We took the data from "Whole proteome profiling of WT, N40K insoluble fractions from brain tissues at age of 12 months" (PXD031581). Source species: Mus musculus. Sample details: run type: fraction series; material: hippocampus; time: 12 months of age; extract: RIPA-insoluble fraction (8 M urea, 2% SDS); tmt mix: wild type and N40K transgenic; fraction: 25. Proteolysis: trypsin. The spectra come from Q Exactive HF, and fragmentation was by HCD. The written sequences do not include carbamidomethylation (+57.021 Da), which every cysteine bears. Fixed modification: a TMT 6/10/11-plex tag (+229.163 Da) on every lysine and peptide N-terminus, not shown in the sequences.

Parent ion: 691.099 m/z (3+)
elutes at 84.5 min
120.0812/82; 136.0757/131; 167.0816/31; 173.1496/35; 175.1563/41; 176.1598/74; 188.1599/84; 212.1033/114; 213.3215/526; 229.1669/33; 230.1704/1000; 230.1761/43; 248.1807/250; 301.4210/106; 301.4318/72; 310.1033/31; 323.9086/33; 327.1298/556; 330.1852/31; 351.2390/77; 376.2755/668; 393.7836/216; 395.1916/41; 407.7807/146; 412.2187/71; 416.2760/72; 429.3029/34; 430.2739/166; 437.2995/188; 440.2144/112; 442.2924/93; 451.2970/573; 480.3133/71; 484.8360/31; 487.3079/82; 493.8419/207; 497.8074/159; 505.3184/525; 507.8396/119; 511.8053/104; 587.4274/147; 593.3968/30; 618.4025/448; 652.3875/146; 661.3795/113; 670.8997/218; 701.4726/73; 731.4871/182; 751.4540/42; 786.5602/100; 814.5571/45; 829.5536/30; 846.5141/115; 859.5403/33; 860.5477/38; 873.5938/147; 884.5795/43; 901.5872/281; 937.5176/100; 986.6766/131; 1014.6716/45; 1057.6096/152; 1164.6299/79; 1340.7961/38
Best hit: KGGLSLPNDILEK (almost certain)
PTMs: only the fixed ones | Elemental formula: C85[13C]12H166N19[15N]3O26 | Cleavages seen: 10 of 12 | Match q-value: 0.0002 | Protein: A-kinase anchor protein 6 (Akap6, Q2VEB4) | Location: 1023-1035 | Residues the ladder does not order: P7-N8
Ions assigned: 212.1033 is int(PN) | 230.1704 is tag ion | 327.1298 is int(PND) | 351.2390 is b(3)²⁺ | 376.2755 is y(1) | 407.7807 is b(4)²⁺ | 412.2187 is int(SLPN) | 440.2144 is int(LPND) | 442.2924 is b(5)-H2O²⁺ | 451.2970 is b(5)²⁺ | 487.3079 is y(2)-H2O | 505.3184 is y(2) | 507.8396 is b(6)²⁺ | 587.4274 is b(1) | 618.4025 is y(3) | 670.8997 is b(9)²⁺ | 701.4726 is b(3) | 731.4871 is y(4) | 786.5602 is a(4) | 814.5571 is b(4) | 846.5141 is y(5) | 873.5938 is a(5) | 901.5872 is b(5) | 986.6766 is a(6) | 1014.6716 is b(6) | 1057.6096 is y(7) | 1340.7961 is b(9)